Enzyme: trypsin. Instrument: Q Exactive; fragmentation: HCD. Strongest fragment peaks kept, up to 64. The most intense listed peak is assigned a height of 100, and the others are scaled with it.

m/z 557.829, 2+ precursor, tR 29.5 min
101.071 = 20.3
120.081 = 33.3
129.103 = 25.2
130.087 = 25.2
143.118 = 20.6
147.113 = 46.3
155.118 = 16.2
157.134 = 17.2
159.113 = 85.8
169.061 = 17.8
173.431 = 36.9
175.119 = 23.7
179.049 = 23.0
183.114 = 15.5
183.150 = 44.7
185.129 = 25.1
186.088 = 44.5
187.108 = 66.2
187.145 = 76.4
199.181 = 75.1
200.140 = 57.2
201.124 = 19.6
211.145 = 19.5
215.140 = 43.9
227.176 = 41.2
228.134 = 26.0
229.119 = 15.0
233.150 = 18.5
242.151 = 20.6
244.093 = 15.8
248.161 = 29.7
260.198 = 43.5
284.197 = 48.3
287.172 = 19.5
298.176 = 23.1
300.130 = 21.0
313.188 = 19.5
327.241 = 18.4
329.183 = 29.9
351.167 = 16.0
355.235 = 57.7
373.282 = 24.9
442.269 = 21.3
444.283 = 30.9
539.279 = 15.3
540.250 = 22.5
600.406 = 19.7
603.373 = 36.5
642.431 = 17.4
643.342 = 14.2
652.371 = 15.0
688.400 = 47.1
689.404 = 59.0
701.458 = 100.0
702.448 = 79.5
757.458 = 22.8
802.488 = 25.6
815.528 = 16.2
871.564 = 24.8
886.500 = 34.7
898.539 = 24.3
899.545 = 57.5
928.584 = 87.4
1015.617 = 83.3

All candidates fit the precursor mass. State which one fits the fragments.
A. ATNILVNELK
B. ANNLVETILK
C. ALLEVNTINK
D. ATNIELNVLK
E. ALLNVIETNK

Answer: B, ANNLVETILK. How many b and y ions match? 2 for A, 8 for B, 3 for C, 2 for D and 2 for E.

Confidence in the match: almost certain
Peak assignments: {"147.113": "y1", "260.198": "y2", "373.282": "y3", "603.373": "y5", "702.448": "y6", "815.528": "y7", "186.088": "b2", "300.130": "b3", "129.103": "y1-18", "130.087": "y1-17", "169.061": "b2-17"}